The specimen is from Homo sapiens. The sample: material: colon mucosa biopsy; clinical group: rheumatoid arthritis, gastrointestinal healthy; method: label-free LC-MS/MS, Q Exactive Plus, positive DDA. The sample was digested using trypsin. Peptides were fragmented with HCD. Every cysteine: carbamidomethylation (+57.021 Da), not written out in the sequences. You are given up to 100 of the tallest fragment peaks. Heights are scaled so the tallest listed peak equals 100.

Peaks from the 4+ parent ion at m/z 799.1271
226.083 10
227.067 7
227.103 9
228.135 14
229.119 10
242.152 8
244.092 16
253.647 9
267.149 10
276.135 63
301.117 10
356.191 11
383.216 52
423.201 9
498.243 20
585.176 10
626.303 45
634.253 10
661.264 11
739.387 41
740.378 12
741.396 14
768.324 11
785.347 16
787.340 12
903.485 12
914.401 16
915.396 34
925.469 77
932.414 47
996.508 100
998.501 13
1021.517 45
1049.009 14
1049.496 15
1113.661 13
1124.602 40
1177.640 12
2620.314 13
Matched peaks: 228.135 b2, 229.119 internal DL, 242.152 internal LQ, 244.092 internal QD, 276.135 internal FQ, 301.117 internal QGD, 356.191 b3, 383.216 y3, 423.201 internal FFQ, 498.243 y4, 626.303 y5, 739.387 y6, 768.324 b7-NH3, 785.347 b7, 914.401 b8-H2O, 915.396 b8-NH3, 925.469 y7, 932.414 b8, 996.508 y8, 1124.602 y9
Candidate: NLQDAENFFQFQGDADDLKAWLQDAHR picked at isotope +1 (prob. 0.85) or something unlisted (prob. 0.15)
Elemental formula: C141H202N40O46
Matched intensity: 72%
Backbone bonds with an ion: 11 of 26
Protein match: Spectrin beta chain, erythrocytic (SPTB, P11277)
Protein positions: 738-764
Species: Homo sapiens
Neutral mass: 3192.479 Da (M+1 peak)
Stretches of unproven order: N1-L2, D4-N7, F9-L18, A25-R27